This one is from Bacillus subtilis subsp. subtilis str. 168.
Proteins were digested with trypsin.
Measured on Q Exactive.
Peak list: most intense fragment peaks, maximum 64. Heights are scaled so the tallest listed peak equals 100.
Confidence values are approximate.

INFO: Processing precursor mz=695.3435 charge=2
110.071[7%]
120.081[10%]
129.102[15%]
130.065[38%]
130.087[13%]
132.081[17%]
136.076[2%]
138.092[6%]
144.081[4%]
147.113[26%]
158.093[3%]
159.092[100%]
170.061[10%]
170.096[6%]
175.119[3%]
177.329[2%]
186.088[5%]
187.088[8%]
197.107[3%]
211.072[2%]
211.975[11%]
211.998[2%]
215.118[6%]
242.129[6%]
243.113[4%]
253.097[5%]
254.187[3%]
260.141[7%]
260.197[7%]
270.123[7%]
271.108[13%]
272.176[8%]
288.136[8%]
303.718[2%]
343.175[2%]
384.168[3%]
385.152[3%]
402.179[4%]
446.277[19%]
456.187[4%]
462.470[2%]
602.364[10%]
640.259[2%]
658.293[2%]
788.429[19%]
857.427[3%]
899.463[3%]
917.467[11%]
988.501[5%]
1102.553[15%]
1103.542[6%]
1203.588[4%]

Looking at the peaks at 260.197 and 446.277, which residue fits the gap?
The interval measures 186.080 and matches tryptophan (W), residue mass 186.079.

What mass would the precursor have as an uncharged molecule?
(m/z − 1.00728) × 2 = 1388.672 Da.

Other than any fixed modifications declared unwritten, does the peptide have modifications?
Modifications to report: none.

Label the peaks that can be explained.
y1 +K (147.113), y2 +I (260.197), y3 +W (446.277), y5 +GV (602.364), y7 +GE (788.429), y8 +E (917.467), y9 +A (988.501), y10 +N (1102.553), y11 +T (1203.588), b2 +WT (288.136), b3 +N (402.179), y1-H2O (129.102), y1-NH3 (130.087), y8-H2O (899.463), b2-H2O (270.123), b3-H2O (384.168), b3-NH3 (385.152), b4-NH3 (456.187), a2 (260.141), int NA-CO (158.093), int NA (186.088), int GVW (343.175), immonium W (159.092)

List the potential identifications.
WTNAEGEGVWIK (0.99)

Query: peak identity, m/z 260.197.
That's y2 at m/z 260.197, in other words the last 2 residues (IK), charge 1+.

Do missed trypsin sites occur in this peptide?
No.